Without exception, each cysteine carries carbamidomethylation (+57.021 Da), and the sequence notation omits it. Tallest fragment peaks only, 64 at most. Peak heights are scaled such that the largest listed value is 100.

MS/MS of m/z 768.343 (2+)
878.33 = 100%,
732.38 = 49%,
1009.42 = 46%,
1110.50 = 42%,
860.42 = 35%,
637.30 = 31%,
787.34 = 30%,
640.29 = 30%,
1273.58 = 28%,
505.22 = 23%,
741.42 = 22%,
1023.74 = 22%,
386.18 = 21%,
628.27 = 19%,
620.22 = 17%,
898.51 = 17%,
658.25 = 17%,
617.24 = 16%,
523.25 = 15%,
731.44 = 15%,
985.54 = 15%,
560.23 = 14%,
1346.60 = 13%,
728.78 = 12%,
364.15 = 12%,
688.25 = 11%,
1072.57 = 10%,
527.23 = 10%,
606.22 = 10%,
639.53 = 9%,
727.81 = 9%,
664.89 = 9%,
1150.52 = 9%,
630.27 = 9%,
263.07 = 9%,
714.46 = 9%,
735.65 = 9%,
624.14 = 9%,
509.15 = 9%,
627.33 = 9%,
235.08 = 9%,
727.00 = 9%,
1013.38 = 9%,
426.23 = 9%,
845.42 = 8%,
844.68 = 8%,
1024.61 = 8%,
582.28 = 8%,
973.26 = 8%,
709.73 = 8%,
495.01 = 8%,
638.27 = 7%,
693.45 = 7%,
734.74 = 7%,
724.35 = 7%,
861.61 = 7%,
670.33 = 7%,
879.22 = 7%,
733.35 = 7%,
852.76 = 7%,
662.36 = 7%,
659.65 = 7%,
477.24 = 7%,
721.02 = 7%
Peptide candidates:
1) VYYTMEPEHPVGN	0.99
Chemical formula: C69H98N16O22S | Calculated mass: 1534.6762 Da | Matched intensity: 53% | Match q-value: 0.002 | Precursor neutral mass: 1534.671 Da | Residues the ladder does not order: V1-Y2, P7-E8, P10-V11, G12-N13
Ions assigned:
878.33 = 100% "y8",
732.38 = 49% "?",
1009.42 = 46% "y9",
1110.50 = 42% "y10",
860.42 = 35% "y8-18",
637.30 = 31% "y11^2",
787.34 = 30% "b6",
640.29 = 30% "b5-18",
1273.58 = 28% "y11",
505.22 = 23% "y5-18 or y9^2",
741.42 = 22% "?",
1023.74 = 22% "?",
386.18 = 21% "y4",
628.27 = 19% "?",
620.22 = 17% "?",
898.51 = 17% "?",
658.25 = 17% "b5",
617.24 = 16% "?",
523.25 = 15% "y5",
731.44 = 15% "?",
985.54 = 15% "?",
560.23 = 14% "?",
1346.60 = 13% "b11",
728.78 = 12% "?",
364.15 = 12% "?",
688.25 = 11% "?",
1072.57 = 10% "?",
527.23 = 10% "b4",
606.22 = 10% "?",
639.53 = 9% "?",
727.81 = 9% "?",
664.89 = 9% "?",
1150.52 = 9% "b9",
630.27 = 9% "a5",
263.07 = 9% "b2",
714.46 = 9% "?",
735.65 = 9% "?",
624.14 = 9% "?",
509.15 = 9% "b4-18",
627.33 = 9% "?",
235.08 = 9% "a2",
727.00 = 9% "?",
1013.38 = 9% "b8",
426.23 = 9% "b3",
845.42 = 8% "?",
844.68 = 8% "?",
1024.61 = 8% "?",
582.28 = 8% "?",
973.26 = 8% "?",
709.73 = 8% "y12-18^2",
495.01 = 8% "?",
638.27 = 7% "?",
693.45 = 7% "?",
734.74 = 7% "?",
724.35 = 7% "?",
861.61 = 7% "y8-18 M+1",
670.33 = 7% "?",
879.22 = 7% "y8 M+1",
733.35 = 7% "?",
852.76 = 7% "?",
662.36 = 7% "?",
659.65 = 7% "?",
477.24 = 7% "?",
721.02 = 7% "?"

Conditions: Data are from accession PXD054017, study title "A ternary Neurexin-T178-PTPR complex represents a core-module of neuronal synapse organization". The study covers Mus musculus and Rattus norvegicus. Proteolytic enzyme: trypsin. Fragmentation was done with CID. The fragment scans are low resolution (about ±0.5 m/z).